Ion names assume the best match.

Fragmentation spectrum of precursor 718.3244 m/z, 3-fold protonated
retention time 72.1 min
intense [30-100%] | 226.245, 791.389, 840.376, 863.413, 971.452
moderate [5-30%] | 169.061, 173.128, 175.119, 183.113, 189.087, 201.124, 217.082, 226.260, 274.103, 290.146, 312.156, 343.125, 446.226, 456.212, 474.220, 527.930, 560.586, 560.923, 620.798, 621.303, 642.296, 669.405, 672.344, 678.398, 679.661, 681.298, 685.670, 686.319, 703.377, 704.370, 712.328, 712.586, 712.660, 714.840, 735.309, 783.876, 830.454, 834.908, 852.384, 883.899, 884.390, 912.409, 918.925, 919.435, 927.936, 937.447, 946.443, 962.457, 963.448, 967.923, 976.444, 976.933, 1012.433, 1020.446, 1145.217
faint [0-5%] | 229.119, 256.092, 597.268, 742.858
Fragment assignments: 173.128 a2+ | 175.119 y1+ | 183.113 b2-H2O+ | 189.087 SE-CO internal | 201.124 b2+ | 217.082 SE internal | 256.092 SEG-H2O internal | 274.103 SEG internal | 290.146 y2+ | 312.156 b3-H2O+ | 446.226 a5+ | 456.212 b5-H2O+ | 474.220 b5+ | 620.798 y10-H3PO4++ | 672.344 y5+ | 685.670 precursor-H3PO4+++ | 686.319 y11-H3PO4++ | 712.328 precursor-H2O+++ | 712.660 precursor-H2O+++ isotope | 735.309 y11++ | 742.858 y12-H3PO4++ | 791.389 y13-H3PO4++ | 834.908 y14-H3PO4++ | 840.376 y13++ | 863.413 y15-H3PO4++ | 883.899 y14++ | 912.409 y15++ | 927.936 y16-H3PO4++ | 967.923 y16-H2O++ | 971.452 y17-H3PO4++ | 976.933 y16++ | 1020.446 y17++
Best hit: LSEGSPLMEQLS(ph)EPREDR
P(correct): 99%
Modified residues: phosphorylation on S12
Error: +0.3 ppm
Share of listed intensity explained: 64%
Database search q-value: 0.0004
Neutral mass: 2151.951 Da
Residues whose order the peaks leave open: P6-L7, M8-E13, P14-E16

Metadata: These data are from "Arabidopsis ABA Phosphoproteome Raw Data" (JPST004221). The material is from Arabidopsis thaliana. Recorded for this sample: strain: Col-0; genotype: wild type; material: root; treatment: abscisic acid (ABA); dose: 50 µM; time: 0 min; extract: phosphopeptide enrichment (HAMMOC). Protease for the digest: trypsin. The instrument was Q Exactive, and the fragmentation method was HCD.